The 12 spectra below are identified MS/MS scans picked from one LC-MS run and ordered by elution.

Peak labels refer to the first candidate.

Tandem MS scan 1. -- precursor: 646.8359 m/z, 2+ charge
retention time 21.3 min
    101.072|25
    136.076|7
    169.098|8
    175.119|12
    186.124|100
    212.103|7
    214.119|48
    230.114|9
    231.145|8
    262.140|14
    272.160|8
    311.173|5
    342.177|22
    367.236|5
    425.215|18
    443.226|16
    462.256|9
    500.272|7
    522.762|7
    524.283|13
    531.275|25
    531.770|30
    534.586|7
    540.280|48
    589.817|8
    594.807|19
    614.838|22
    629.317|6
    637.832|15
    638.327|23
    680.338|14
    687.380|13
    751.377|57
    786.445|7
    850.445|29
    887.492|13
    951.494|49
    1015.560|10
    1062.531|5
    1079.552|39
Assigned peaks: {"y(1) +R": 175.119, "y(5)": 680.338, "y(6) +A": 751.377, "y(7) +V": 850.445, "y(8) +T": 951.494, "y(9) +Q": 1079.552, "y(9)²⁺": 540.280, "y(10)²⁺ +V": 589.817, "b(2) +NV": 214.119, "b(3) +Q": 342.177, "b(4) +T": 443.226, "y(6)-CH4SO": 687.380, "y(7)-CH4SO": 786.445, "y(8)-CH4SO": 887.492, "y(9)-CH4SO": 1015.560, "y(9)-NH3": 1062.531, "y(9)-H2O²⁺": 531.275, "y(9)-NH3²⁺": 531.770, "b(4)-H2O": 425.215, "b(5)-H2O": 524.283, "a(2)": 186.124, "p-CH4SO²⁺": 614.838, "p-H2O²⁺": 637.832, "p-NH3²⁺": 638.327, "int. QT-H2O": 212.103, "int. QT": 230.114, "int. TVA": 272.160, "imm Q": 101.072}
Ranked matches:
1) NVQTVATEM(ox)KR (confident)
Precursor error: +1.4 ppm; Measured neutral mass: 1291.657 Da; Residues whose order the peaks leave open: T7-K10

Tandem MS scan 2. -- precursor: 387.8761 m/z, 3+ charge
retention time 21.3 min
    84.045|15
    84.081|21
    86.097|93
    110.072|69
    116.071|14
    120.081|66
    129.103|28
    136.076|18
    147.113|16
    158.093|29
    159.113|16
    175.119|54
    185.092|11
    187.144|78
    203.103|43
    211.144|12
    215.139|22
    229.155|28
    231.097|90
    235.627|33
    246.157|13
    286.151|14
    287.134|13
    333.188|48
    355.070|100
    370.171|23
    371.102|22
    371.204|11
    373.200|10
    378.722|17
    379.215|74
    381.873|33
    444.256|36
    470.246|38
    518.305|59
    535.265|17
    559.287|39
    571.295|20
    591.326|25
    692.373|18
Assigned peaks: {"y(1) +R": 175.119, "y(2) +A": 246.157, "y(3) +S": 333.188, "y(4) +H": 470.246, "y(4)²⁺": 235.627, "y(5) +T": 571.295, "y(5)²⁺": 286.151, "b(4)": 444.256, "b(5) +F": 591.326, "b(6) +T": 692.373, "y(1)-NH3": 158.093, "p-H2O³⁺": 381.873, "imm L/I": 86.097, "imm H": 110.072, "imm F": 120.081}
Ranked matches:
1) RSSLFTHSAR (confident)
Precursor error: +1.2 ppm; Measured neutral mass: 1160.606 Da; Residues whose order the peaks leave open: R1-L4

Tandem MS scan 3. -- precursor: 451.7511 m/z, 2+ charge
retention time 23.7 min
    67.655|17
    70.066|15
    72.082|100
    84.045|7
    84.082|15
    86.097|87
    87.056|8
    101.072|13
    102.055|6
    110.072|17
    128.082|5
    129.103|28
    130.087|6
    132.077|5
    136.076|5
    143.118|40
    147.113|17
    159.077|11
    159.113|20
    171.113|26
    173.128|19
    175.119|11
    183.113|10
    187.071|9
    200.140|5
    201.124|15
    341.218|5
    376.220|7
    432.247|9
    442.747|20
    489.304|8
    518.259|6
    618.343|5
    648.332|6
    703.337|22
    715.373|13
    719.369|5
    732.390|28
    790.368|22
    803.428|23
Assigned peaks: {"y(1) +K": 147.113, "y(3) +TQ": 376.220, "y(4) +L": 489.304, "y(5) +E": 618.343, "y(6) +N": 732.390, "y(7) +A": 803.428, "b(2) +VA": 171.113, "y(1)-H2O": 129.103, "y(1)-NH3": 130.087, "a(2)": 143.118, "p-H2O²⁺": 442.747, "imm V": 72.082, "imm E-H2O": 84.045, "imm K-NH3": 84.082, "imm L/I": 86.097, "imm N": 87.056, "imm Q": 101.072, "imm E": 102.055}
Ranked matches:
1) VANELTQK (probable)
Precursor error: +0.8 ppm; Measured neutral mass: 901.488 Da; Residues whose order the peaks leave open: T6-Q7

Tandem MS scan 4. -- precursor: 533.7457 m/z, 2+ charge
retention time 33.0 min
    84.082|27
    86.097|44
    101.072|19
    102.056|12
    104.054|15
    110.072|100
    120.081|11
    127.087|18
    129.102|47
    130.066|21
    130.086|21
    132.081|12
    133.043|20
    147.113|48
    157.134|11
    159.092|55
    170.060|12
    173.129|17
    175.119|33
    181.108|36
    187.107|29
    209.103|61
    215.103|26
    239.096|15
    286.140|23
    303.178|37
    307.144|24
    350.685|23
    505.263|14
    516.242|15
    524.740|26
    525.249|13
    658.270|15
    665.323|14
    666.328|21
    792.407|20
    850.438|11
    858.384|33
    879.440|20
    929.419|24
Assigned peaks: {"y(1) +K": 147.113, "y(2) +C(cam)": 307.144, "y(5) +YGM": 658.270, "y(7) +SI": 858.384, "y(8) +A": 929.419, "b(2) +HA": 209.103, "y(1)-H2O": 129.102, "y(1)-NH3": 130.086, "a(2)": 181.108, "p-H2O²⁺": 524.740, "imm K-NH3": 84.082, "imm L/I": 86.097, "imm M": 104.054, "imm H": 110.072, "imm C(cam)": 133.043}
Ranked matches:
1) HASIYGMC(cam)K (confident)
Precursor error: +3.1 ppm; Measured neutral mass: 1065.477 Da; Residues whose order the peaks leave open: S3-I4, Y5-M7

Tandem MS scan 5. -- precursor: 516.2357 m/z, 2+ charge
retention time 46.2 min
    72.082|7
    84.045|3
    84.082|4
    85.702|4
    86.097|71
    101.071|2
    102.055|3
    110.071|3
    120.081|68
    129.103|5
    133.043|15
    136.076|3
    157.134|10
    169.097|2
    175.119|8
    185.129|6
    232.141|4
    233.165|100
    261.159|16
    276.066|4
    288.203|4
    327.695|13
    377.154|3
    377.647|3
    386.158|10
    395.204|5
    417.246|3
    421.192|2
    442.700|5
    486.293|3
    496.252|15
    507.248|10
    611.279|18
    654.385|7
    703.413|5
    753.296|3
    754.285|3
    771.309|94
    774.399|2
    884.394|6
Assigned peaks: {"y(1) +R": 175.119, "y(2) +G": 232.141, "y(3) +Y": 395.204, "y(4) +T": 496.252, "y(5) +D": 611.279, "y(6) +C(cam)": 771.309, "y(6)²⁺": 386.158, "y(7) +I": 884.394, "y(7)²⁺": 442.700, "b(2) +FI": 261.159, "b(3) +C(cam)": 421.192, "y(6)-H2O": 753.296, "y(6)-NH3": 754.285, "y(6)-H2O²⁺": 377.154, "y(6)-NH3²⁺": 377.647, "a(2)": 233.165, "int. C(cam)D": 276.066, "imm L/I": 86.097, "imm F": 120.081, "imm C(cam)": 133.043, "imm Y": 136.076}
Ranked matches:
1) FIC(cam)DTYGR (confident)
Precursor error: +2.5 ppm; Measured neutral mass: 1030.457 Da; Residues whose order the peaks leave open: none

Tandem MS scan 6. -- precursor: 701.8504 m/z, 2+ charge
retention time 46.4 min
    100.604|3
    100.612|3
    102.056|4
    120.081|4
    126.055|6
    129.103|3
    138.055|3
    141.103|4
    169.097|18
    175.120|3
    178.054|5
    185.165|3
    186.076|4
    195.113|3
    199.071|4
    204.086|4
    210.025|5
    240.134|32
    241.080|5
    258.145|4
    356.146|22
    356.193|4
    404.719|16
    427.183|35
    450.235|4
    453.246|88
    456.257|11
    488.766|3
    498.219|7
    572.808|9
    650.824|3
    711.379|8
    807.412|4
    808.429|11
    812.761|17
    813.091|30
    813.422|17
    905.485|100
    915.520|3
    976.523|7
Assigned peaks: {"y(1) +R": 175.120, "y(4) +PPS": 456.257, "y(7) +PSA": 711.379, "y(7)²⁺": 356.193, "y(8) +P": 808.429, "y(8)²⁺": 404.719, "y(9) +P": 905.485, "y(9)²⁺": 453.246, "y(10) +A": 976.523, "y(10)²⁺": 488.766, "y(12)²⁺ +PA": 572.808, "b(3) +(ac)-SEP": 356.146, "b(4) +A": 427.183, "b(5) +A": 498.219, "b(2)-H2O": 241.080, "a(1)": 102.056, "int. PA-CO": 141.103, "int. PA": 169.097, "int. PP": 195.113, "int. PAA": 240.134, "int. PPPSA": 450.235}
Ranked matches:
1) (ac)-SEPAAPPPSAPPSR (confident)
Precursor error: -1.8 ppm; Measured neutral mass: 1401.686 Da; Residues whose order the peaks leave open: S1-E2, P8-A10, P11-S13

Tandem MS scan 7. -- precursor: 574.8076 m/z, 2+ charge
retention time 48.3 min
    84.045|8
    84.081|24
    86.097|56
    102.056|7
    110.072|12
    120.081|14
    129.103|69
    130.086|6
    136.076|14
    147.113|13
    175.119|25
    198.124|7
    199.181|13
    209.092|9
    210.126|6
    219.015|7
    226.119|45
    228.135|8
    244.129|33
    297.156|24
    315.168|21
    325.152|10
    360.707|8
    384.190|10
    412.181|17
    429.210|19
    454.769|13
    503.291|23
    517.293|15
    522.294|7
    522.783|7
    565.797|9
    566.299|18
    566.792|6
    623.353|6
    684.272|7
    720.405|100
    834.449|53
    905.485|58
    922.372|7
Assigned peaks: {"y(1) +R": 175.119, "y(5)": 623.353, "y(6) +P": 720.405, "y(6)²⁺": 360.707, "y(7) +N": 834.449, "y(8) +A": 905.485, "y(9)²⁺ +K": 517.293, "b(2) +DK": 244.129, "b(3) +A": 315.168, "b(4) +N": 429.210, "b(2)-H2O": 226.119, "b(3)-H2O": 297.156, "b(4)-NH3": 412.181, "p-H2O²⁺": 565.797, "p-NH3²⁺": 566.299, "int. ANPT": 384.190, "imm K-NH3": 84.081, "imm L/I": 86.097, "imm F": 120.081}
Ranked matches:
1) DKANPTSFIR (confident)
Precursor error: +1.8 ppm; Measured neutral mass: 1147.601 Da; Residues whose order the peaks leave open: T6-I9

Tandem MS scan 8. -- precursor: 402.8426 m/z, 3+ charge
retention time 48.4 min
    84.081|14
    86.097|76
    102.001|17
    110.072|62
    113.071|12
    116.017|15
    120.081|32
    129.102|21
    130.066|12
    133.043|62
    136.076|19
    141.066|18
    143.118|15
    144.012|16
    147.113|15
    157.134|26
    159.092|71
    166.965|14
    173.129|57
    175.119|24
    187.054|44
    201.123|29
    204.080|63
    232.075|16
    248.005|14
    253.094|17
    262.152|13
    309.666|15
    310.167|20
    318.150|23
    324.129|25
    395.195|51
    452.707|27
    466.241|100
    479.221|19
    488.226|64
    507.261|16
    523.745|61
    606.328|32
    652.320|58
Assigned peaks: {"y(1) +R": 175.119, "y(2) +S": 262.152, "y(4) +GF": 466.241, "y(5) +W": 652.320, "y(6)²⁺ +H": 395.195, "y(7)²⁺ +D": 452.707, "y(8)²⁺ +A": 488.226, "y(9)²⁺ +A": 523.745, "b(2) +C(cam)A": 232.075, "y(5)-NH3²⁺": 318.150, "y(8)-H2O²⁺": 479.221, "a(1)": 133.043, "a(2)": 204.080, "int. DH": 253.094, "int. ADH": 324.129, "imm H": 110.072, "imm F": 120.081, "imm W": 159.092}
Ranked matches:
1) C(cam)AADHWGFSR (confident)
Precursor error: +1.9 ppm; Measured neutral mass: 1205.506 Da; Residues whose order the peaks leave open: G7-F8

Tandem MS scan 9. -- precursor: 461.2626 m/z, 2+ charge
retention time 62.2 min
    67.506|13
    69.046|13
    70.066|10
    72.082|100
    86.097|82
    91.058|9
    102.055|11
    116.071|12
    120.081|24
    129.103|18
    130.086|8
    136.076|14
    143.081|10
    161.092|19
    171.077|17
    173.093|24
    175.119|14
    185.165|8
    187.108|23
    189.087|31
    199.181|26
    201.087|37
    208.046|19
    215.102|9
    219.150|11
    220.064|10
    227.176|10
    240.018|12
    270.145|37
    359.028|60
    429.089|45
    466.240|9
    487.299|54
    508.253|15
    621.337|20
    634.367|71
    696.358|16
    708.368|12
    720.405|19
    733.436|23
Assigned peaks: {"y(1) +R": 175.119, "y(5)": 487.299, "y(6) +F": 634.367, "y(7) +V": 733.436, "b(2) +ST": 189.087, "b(2)-H2O": 171.077, "b(3)-H2O": 270.145, "a(2)": 161.092, "int. AA": 143.081, "imm V": 72.082, "imm L/I": 86.097, "imm F": 120.081}
Ranked matches:
1) STVFGIAAR (confident)
Precursor error: +2.9 ppm; Measured neutral mass: 920.511 Da; Residues whose order the peaks leave open: S1-T2, G5-A8

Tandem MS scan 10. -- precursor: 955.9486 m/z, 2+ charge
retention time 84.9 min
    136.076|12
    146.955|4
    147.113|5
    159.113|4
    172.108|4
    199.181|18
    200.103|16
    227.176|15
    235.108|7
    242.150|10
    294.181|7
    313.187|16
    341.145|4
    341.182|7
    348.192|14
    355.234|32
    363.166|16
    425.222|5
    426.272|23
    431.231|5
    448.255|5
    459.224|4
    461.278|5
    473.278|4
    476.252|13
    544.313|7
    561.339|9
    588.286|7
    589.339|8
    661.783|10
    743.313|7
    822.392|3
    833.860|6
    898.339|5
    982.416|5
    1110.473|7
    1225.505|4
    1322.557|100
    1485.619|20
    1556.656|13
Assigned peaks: {"y(1) +K": 147.113, "y(2) +F": 294.181, "y(3) +M": 425.222, "y(4) +Y": 588.286, "y(6) +SF": 822.392, "y(7) +C(cam)": 982.416, "y(8) +Q": 1110.473, "y(9) +D": 1225.505, "y(10) +P": 1322.557, "y(10)²⁺": 661.783, "y(11) +Y": 1485.619, "y(11)²⁺": 743.313, "y(12) +A": 1556.656, "b(2) +IL": 227.176, "b(3) +Q": 355.234, "b(4) +A": 426.272, "b(5) +Y": 589.339, "y(13)-H2O²⁺": 833.860, "a(2)": 199.181, "a(5)": 561.339, "int. QA-CO": 172.108, "int. QA": 200.103, "int. AY": 235.108, "int. LQ": 242.150, "int. LQA": 313.187, "int. PDQ": 341.145, "int. QAY": 363.166, "int. LQAY": 476.252, "imm Y": 136.076}
Ranked matches:
1) ILQAYPDQC(cam)SFYMFK (confident)
Precursor error: +4.4 ppm; Measured neutral mass: 1909.883 Da; Residues whose order the peaks leave open: S10-F11

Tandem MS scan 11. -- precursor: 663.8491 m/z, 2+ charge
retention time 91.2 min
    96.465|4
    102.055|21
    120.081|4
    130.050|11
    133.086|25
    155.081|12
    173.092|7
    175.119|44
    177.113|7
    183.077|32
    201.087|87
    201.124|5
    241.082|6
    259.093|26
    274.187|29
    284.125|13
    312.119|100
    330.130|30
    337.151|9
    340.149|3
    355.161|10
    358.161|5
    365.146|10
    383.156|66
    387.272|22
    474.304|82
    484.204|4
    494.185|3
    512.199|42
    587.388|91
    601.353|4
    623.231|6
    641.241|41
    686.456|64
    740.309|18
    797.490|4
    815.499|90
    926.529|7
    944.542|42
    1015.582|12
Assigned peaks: {"y(1) +R": 175.119, "y(2) +V": 274.187, "y(3) +L": 387.272, "y(4) +S": 474.304, "y(5) +L": 587.388, "y(6) +V": 686.456, "y(7) +E": 815.499, "y(8) +E": 944.542, "y(9) +A": 1015.582, "b(2) +(pyro)-QA": 183.077, "b(3) +E": 312.119, "b(4) +A": 383.156, "b(5) +E": 512.199, "b(6) +E": 641.241, "b(7) +V": 740.309, "y(7)-H2O": 797.490, "y(8)-H2O": 926.529, "b(4)-H2O": 365.146, "b(5)-H2O": 494.185, "b(6)-H2O": 623.231, "a(2)": 155.081, "a(3)": 284.125, "a(4)": 355.161, "a(5)": 484.204, "int. AE-CO": 173.092, "int. AE": 201.087, "int. LS": 201.124, "int. EE-H2O": 241.082, "int. EE": 259.093, "int. EAE": 330.130, "int. EEV-H2O": 340.149, "int. EEV": 358.161, "imm E": 102.055}
Ranked matches:
1) (pyro)-QAEAEEVLSLVR (confident)
Precursor error: +0.7 ppm; Measured neutral mass: 1325.684 Da; Residues whose order the peaks leave open: Q1-A2

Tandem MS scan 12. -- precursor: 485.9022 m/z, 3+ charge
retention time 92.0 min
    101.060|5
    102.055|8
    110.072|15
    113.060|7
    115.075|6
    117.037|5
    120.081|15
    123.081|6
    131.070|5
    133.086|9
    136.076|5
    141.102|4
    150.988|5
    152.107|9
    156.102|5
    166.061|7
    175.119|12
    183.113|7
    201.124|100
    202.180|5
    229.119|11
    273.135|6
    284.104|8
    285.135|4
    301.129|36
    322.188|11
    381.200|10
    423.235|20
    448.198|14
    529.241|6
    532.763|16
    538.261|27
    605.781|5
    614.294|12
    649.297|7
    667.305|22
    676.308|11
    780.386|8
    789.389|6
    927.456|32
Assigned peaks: {"y(1) +R": 175.119, "y(2) +F": 322.188, "y(3) +T": 423.235, "y(4) +D": 538.261, "y(5) +E": 667.305, "y(6) +I": 780.386, "y(7) +F": 927.456, "y(8)²⁺ +H": 532.763, "y(9)²⁺ +Y": 614.294, "b(2) +DL": 229.119, "b(4) +YH": 529.241, "b(5) +F": 676.308, "b(6) +I": 789.389, "y(5)-H2O": 649.297, "y(9)-NH3²⁺": 605.781, "a(2)": 201.124, "int. YH-CO": 273.135, "int. HF": 285.135, "int. YH": 301.129, "int. YHF": 448.198, "imm E": 102.055, "imm H": 110.072, "imm F": 120.081, "imm Y": 136.076}
Ranked matches:
1) DLYHFIEDTFR (confident)
Precursor error: +1.2 ppm; Measured neutral mass: 1454.685 Da; Residues whose order the peaks leave open: D1-L2

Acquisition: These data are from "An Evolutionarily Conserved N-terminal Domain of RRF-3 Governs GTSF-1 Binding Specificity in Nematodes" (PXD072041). The study covers Caenorhabditis briggsae and Pristionchus pacificus. The peptides result from digestion with trypsin. Note that the data were acquired on Q Exactive Plus with HCD fragmentation.